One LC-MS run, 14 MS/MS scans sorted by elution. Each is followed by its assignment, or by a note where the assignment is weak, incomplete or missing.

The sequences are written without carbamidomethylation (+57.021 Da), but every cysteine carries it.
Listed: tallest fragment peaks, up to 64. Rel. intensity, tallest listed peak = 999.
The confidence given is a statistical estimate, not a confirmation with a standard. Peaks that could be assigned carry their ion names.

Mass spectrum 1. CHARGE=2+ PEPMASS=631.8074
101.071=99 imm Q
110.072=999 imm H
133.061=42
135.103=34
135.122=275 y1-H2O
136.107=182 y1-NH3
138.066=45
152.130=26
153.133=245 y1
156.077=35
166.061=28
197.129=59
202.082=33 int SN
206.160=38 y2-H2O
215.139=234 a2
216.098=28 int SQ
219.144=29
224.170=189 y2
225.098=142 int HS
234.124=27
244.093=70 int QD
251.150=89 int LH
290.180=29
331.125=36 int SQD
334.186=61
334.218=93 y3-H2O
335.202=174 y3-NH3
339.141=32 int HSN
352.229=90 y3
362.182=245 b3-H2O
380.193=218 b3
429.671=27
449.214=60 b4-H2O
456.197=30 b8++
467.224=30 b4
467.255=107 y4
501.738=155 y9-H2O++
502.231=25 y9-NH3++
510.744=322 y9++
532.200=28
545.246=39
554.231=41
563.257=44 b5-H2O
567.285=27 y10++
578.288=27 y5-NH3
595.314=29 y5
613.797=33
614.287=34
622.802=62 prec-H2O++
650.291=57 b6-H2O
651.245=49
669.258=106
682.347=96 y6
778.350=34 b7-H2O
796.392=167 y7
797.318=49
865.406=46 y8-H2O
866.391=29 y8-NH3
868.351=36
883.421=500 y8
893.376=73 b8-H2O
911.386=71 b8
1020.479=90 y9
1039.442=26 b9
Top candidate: ELHSNSQDQAK[+6.0201]
Confidence: 99%
Calculated monoisotopic mass: 1261.5994 Da
Error: +0.7 ppm
Intensity explained: 87%
Bond coverage: 10 of 10
Source protein: Sucrase-isomaltase, intestinal (Mgam, A0A571BF69)
Residues: 1374-1384
Species: Mus musculus
Residues whose order the peaks leave open: none

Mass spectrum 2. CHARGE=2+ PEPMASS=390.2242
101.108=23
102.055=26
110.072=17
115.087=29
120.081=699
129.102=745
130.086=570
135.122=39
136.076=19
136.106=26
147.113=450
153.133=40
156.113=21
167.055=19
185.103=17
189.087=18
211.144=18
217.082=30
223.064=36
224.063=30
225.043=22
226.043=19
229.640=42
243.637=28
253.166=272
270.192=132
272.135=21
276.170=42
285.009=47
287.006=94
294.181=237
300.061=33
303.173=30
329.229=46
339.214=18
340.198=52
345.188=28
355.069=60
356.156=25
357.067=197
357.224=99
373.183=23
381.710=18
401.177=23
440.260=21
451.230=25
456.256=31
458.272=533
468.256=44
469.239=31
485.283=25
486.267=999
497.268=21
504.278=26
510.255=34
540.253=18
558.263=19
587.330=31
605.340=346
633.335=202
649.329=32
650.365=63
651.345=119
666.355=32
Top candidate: no confident match

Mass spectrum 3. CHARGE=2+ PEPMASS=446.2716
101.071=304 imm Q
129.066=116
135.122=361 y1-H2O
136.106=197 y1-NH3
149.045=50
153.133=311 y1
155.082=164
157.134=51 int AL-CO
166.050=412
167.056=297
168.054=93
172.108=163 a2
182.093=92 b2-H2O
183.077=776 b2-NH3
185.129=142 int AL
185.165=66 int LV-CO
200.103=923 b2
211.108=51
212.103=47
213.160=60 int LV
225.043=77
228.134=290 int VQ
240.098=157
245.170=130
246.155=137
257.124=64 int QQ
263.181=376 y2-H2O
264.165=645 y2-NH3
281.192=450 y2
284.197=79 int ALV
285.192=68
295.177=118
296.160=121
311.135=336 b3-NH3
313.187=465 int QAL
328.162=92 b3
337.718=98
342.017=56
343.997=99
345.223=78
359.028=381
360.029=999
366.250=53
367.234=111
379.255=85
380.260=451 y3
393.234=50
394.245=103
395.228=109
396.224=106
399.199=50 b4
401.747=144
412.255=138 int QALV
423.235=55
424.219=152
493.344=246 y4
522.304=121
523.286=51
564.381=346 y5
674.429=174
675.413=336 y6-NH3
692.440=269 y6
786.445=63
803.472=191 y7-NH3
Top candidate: AQQALVQK[+6.0201]
Confidence: 99%
Calculated monoisotopic mass: 890.5281 Da
Error: +0.6 ppm
Intensity explained: 62%
Bond coverage: 6 of 7
Source protein: ATP synthase peripheral stalk subunit b, mitochondrial (Atp5pb, Q9CQQ7)
Residues: 155-162
Species: Mus musculus
Residues whose order the peaks leave open: A1-Q2

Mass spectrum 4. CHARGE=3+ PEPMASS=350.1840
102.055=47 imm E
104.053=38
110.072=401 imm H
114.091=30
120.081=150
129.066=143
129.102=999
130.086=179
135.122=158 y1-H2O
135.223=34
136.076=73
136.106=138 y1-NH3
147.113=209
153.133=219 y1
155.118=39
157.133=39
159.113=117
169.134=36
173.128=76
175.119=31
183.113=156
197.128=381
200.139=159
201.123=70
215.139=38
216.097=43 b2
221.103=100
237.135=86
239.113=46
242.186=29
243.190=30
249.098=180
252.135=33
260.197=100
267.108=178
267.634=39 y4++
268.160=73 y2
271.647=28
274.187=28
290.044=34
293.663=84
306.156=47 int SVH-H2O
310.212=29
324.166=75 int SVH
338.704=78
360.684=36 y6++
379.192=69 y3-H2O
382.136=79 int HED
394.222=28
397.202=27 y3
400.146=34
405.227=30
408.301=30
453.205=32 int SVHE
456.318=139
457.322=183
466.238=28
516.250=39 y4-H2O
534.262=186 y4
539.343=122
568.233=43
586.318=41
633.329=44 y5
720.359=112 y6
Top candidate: TNLSVHEDK[+6.0201]
Confidence: 99%
Calculated monoisotopic mass: 1047.5292 Da
Error: +0.9 ppm
Intensity explained: 28%
Bond coverage: 7 of 8
Residues whose order the peaks leave open: T1-N2

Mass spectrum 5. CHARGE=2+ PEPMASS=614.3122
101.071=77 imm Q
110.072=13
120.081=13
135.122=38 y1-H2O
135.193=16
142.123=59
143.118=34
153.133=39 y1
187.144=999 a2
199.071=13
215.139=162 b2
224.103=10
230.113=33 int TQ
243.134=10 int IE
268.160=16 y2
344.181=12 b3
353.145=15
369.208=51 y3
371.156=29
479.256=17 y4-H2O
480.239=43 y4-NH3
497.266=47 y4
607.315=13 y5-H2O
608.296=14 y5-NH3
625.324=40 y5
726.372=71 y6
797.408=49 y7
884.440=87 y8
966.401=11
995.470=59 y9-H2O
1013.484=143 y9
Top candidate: TIESATQQTDK[+6.0201]
Confidence: 99%
Calculated monoisotopic mass: 1226.6086 Da
Error: +1.0 ppm
Intensity explained: 90%
Bond coverage: 9 of 10
Source protein: Signal recognition particle subunit SRP72 (Srp72, F8VQC1)
Residues: 100-110
Species: Mus musculus
Residues whose order the peaks leave open: T1-I2

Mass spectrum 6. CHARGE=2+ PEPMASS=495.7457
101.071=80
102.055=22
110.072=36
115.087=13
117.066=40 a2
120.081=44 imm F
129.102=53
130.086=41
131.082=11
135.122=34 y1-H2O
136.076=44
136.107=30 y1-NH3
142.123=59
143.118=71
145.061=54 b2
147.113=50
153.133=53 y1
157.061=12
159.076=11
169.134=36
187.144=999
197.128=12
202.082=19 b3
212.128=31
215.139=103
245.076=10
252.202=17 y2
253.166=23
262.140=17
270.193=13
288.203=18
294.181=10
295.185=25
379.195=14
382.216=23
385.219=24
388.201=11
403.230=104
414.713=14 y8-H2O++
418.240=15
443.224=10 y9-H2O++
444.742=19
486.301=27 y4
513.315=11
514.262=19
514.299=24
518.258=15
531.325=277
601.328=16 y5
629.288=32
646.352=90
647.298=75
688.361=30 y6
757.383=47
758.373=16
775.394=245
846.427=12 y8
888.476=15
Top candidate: SGGTSDSFVK[+6.0201]
Confidence: 90%
Calculated monoisotopic mass: 989.4761 Da
Error: +0.7 ppm
Intensity explained: 12%
Bond coverage: 7 of 9
Residues whose order the peaks leave open: S1-G2, S7-F8

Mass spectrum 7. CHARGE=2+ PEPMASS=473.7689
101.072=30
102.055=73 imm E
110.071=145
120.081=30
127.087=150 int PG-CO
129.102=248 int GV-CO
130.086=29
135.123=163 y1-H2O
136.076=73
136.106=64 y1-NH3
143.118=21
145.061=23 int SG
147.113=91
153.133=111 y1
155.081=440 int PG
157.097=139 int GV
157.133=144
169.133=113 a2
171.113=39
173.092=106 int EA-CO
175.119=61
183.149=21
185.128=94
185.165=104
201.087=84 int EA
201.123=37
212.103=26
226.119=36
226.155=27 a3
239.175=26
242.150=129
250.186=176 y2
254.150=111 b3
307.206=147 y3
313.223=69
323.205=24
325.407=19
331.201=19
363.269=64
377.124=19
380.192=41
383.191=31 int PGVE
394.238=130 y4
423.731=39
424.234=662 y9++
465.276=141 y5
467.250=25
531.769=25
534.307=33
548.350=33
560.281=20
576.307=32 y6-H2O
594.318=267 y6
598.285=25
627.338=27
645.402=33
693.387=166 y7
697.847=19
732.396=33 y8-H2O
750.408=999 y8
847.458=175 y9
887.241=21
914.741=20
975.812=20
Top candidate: VPGVEASGPK[+6.0201]
Confidence: 99%
Calculated monoisotopic mass: 945.5227 Da
Error: +0.6 ppm
Intensity explained: 74%
Bond coverage: 9 of 9
Source protein: AHNAK nucleoprotein (Ahnak, E9Q616)
Residues: 4925-4934
Species: Mus musculus
Residues whose order the peaks leave open: none

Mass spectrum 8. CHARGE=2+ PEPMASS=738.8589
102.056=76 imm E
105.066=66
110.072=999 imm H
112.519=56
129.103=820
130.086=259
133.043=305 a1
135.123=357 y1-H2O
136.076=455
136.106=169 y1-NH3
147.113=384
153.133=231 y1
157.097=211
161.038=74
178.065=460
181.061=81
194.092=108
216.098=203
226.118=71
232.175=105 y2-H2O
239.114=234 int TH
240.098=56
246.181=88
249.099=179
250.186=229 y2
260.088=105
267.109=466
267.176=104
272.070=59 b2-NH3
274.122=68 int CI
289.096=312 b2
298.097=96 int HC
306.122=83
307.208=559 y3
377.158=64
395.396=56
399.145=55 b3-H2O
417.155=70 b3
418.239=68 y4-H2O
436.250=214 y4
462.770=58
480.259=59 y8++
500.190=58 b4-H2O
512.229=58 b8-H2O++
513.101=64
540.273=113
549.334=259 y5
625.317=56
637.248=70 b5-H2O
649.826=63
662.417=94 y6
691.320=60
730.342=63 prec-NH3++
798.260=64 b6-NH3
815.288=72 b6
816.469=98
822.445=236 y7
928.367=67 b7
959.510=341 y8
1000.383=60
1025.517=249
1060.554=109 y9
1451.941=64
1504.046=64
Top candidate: CQQTHCIIEGPK[+6.0201]
Confidence: 99%
Calculated monoisotopic mass: 1475.6956 Da
Error: +5.1 ppm
Intensity explained: 52%
Bond coverage: 10 of 11
Residues whose order the peaks leave open: C1-Q2

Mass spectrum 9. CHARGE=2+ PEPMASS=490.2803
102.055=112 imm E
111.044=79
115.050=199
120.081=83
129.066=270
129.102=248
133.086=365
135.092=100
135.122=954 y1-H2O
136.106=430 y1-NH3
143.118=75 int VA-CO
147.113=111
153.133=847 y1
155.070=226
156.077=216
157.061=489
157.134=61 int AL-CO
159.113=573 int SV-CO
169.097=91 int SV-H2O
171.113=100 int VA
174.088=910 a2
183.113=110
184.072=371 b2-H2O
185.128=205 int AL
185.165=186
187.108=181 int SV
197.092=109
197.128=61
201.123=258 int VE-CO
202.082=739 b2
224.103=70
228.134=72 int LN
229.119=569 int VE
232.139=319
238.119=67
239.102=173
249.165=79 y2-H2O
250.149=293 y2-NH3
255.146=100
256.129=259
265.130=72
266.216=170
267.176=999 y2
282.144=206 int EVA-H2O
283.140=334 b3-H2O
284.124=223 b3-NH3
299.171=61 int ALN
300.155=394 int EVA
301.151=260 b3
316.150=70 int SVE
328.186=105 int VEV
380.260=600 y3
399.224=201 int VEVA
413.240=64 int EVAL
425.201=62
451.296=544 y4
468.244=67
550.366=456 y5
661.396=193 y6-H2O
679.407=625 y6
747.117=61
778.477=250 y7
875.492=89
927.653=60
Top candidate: NSVEVALNK[+6.0201]
Confidence: 99%
Calculated monoisotopic mass: 978.5441 Da
Error: +1.9 ppm
Intensity explained: 74%
Bond coverage: 7 of 8
Source protein: Tyrosine--tRNA ligase, cytoplasmic (Yars1, Q91WQ3)
Residues: 311-319
Species: Mus musculus
Residues whose order the peaks leave open: N1-S2

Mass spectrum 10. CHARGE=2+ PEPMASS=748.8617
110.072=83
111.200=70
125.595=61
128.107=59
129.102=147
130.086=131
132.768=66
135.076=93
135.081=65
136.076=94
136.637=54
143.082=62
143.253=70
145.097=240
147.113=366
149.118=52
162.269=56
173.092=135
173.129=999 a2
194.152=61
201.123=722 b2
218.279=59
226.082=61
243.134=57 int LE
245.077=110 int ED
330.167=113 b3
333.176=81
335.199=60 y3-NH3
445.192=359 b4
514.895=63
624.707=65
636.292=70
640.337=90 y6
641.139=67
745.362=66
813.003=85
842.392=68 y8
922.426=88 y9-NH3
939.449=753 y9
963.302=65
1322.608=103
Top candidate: SLEDIPSDSSNQAK[+6.0201]
Confidence: 85%
Calculated monoisotopic mass: 1495.7098 Da
Error: -0.6 ppm
Intensity explained: 55%
Bond coverage: 6 of 13
Source protein: Synaptotagmin-like protein 2 (Sytl2, Q99N50)
Residues: 511-524
Species: Mus musculus
Residues whose order the peaks leave open: S1-L2, S7-D8, S9-K14

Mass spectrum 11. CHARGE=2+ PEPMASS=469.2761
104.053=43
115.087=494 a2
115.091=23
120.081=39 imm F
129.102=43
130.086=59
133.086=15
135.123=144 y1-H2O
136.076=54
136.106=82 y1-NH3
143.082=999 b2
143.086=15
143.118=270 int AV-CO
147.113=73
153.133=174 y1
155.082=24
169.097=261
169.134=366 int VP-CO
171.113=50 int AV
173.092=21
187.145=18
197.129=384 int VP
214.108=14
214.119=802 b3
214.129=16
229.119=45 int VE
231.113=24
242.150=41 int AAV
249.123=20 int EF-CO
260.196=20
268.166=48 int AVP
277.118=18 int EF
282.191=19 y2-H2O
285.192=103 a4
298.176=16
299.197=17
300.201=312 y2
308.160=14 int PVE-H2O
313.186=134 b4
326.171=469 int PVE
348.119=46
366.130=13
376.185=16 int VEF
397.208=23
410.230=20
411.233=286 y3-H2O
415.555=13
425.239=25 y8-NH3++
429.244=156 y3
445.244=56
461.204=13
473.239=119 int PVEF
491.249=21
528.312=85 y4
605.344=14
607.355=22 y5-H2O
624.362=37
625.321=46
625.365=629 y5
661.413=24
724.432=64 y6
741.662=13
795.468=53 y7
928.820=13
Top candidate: AAAVPVEFK[+6.0201]
Confidence: 99%
Calculated monoisotopic mass: 936.5376 Da
Error: +0.1 ppm
Intensity explained: 85%
Bond coverage: 7 of 8
Source protein: Isocitrate dehydrogenase [NAD] subunit, mitochondrial (Idh3b, Q91VA7)
Residues: 72-80
Species: Mus musculus
Residues whose order the peaks leave open: none

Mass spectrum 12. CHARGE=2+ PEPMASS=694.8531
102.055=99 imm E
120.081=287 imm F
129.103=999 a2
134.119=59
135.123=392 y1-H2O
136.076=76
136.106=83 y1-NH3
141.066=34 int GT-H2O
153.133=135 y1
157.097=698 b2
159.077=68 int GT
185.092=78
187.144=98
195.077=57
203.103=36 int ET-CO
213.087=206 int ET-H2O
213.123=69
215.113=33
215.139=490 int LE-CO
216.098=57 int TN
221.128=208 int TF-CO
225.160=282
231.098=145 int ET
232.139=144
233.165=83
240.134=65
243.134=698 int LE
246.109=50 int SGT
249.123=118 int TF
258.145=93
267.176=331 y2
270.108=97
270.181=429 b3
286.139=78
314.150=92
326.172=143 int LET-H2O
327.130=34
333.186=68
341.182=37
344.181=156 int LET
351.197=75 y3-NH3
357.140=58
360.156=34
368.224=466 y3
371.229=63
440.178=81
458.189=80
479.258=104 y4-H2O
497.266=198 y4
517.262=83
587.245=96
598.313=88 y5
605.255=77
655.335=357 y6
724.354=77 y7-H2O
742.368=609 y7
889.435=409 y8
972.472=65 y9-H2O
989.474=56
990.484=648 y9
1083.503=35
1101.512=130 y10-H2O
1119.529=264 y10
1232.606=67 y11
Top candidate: GVLETFSGTETNK[+6.0201]
Confidence: 99%
Calculated monoisotopic mass: 1387.6927 Da
Error: -0.7 ppm
Intensity explained: 81%
Bond coverage: 11 of 12
Source protein: GTP:AMP phosphotransferase AK3, mitochondrial (Ak3, Q9WTP7)
Residues: 191-203
Species: Mus musculus
Residues whose order the peaks leave open: G1-V2

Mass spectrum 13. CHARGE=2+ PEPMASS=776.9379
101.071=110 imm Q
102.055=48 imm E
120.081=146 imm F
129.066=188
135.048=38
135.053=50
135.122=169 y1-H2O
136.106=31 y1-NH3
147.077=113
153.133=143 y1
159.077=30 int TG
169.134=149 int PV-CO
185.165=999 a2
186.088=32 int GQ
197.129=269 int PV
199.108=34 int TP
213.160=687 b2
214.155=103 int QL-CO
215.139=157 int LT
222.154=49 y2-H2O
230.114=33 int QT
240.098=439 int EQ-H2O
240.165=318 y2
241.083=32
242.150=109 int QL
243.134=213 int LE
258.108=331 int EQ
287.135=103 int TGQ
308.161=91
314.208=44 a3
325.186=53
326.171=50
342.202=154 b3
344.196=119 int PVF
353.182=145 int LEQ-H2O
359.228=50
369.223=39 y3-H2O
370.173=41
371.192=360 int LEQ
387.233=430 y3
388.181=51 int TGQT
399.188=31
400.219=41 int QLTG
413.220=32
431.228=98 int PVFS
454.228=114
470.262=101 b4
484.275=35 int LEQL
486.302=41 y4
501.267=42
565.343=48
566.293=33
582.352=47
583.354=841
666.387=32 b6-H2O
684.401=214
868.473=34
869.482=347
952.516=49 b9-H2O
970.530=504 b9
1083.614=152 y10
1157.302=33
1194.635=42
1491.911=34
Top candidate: VLEQLTGQTPVFSK[+6.0201]
Confidence: 99%
Calculated monoisotopic mass: 1551.8604 Da
Error: +0.6 ppm
Intensity explained: 73%
Bond coverage: 8 of 13
Source protein: Large ribosomal subunit protein uL5 (Rpl11, Q9CXW4)
Residues: 39-52
Species: Mus musculus
Residues whose order the peaks leave open: V1-L2, L5-T9

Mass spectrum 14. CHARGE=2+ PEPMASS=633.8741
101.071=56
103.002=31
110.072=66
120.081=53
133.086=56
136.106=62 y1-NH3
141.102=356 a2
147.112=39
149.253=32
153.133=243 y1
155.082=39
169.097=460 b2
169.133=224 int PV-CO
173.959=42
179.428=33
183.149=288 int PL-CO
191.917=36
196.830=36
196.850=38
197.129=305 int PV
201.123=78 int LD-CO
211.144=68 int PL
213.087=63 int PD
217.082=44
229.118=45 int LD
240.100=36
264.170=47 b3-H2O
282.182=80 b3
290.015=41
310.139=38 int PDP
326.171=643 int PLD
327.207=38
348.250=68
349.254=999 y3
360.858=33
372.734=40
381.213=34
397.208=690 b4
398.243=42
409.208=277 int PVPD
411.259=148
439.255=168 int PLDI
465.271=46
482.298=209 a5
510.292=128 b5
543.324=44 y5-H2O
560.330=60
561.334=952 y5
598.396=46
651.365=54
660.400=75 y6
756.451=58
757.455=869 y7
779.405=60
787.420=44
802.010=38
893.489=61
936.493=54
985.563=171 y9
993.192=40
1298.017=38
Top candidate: APLDIPVPDPVK[+6.0201]
Confidence: 99%
Calculated monoisotopic mass: 1265.7327 Da
Error: +0.8 ppm
Intensity explained: 82%
Bond coverage: 8 of 11
Source protein: Proteasome activator complex subunit 1 (Psme1, P97371)
Residues: 59-70
Species: Mus musculus
Residues whose order the peaks leave open: A1-P2, P8-D9, P10-V11

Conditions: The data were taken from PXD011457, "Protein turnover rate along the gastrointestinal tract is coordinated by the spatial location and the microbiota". The sample under study is from Mus musculus. Recorded for this sample: treatment: germ-free. Protease used: trypsin. Precursors were fragmented using HCD.